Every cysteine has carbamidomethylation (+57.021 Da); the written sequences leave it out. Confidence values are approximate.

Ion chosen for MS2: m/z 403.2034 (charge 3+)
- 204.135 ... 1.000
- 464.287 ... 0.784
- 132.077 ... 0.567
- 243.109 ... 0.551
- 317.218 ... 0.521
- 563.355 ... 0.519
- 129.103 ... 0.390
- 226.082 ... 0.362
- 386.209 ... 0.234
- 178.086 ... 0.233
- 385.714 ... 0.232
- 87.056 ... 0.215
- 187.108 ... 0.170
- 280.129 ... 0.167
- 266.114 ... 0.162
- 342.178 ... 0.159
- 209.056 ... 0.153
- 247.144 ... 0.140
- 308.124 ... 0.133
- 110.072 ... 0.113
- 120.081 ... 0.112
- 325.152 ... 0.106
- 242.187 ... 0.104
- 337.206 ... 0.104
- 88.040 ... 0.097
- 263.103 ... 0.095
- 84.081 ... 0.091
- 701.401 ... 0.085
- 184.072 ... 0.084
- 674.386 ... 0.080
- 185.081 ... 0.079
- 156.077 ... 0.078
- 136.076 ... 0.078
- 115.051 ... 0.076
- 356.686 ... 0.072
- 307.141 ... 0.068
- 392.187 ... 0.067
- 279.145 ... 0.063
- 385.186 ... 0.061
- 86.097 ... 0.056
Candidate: NIASDDFQAVK
Estimated confidence: weak
Neutral mass: 1206.588 Da
Fragment ions:
317.218 y3
386.209 b4
129.103 y1-H2O
87.056 a1
84.081 imm K-NH3
86.097 imm L/I
88.040 imm D
120.081 imm F

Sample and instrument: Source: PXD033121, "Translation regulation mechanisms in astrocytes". Species sampled: Mus musculus. Enzyme: trypsin. Data were collected with HCD fragmentation on Q Exactive HF.